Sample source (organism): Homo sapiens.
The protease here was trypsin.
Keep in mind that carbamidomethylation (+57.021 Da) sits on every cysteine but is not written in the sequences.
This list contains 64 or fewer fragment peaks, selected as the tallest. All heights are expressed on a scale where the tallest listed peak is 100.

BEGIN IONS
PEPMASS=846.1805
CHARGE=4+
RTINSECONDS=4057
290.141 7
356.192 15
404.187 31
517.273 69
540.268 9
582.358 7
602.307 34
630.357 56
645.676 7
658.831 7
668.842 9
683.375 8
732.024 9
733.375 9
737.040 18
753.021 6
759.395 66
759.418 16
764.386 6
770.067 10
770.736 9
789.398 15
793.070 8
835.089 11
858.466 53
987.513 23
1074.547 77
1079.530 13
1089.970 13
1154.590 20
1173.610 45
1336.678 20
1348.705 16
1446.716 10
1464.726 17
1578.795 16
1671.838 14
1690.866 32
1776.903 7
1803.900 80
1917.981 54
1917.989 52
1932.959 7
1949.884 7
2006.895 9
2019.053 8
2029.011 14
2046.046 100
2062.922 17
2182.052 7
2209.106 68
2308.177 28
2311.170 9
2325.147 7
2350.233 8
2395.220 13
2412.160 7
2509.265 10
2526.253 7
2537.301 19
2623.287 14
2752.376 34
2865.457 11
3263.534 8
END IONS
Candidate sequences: {"CPSSSGKPNHADILLINLQYVSEVEIINDR": "90%"}
Calculated monoisotopic mass: 3380.7035 Da
Taxon: Homo sapiens
Order not shown by the fragments: C1-L15, D29-R30
Interpreted peaks: 290.141: y2 | 356.192: NLQ internal | 404.187: y3 | 517.273: y4 | 602.307: b17+++ | 630.357: y5 | 668.842: y11++ | 737.040: b20+++ | 759.395: y6 | 770.067: b21+++ | 789.398: b15++ | 858.466: y7 | 987.513: y8 | 1074.547: y9 | 1154.590: b21++ | 1173.610: y10 | 1336.678: y11 | 1446.716: y12-H2O | 1464.726: y12 | 1690.866: b16 | 1917.989: b18 | 2029.011: b19-NH3 | 2046.046: b19 | 2209.106: b20 | 2308.177: b21 | 2395.220: b22 | 2623.287: b24 | 2752.376: b25 | 2865.457: b26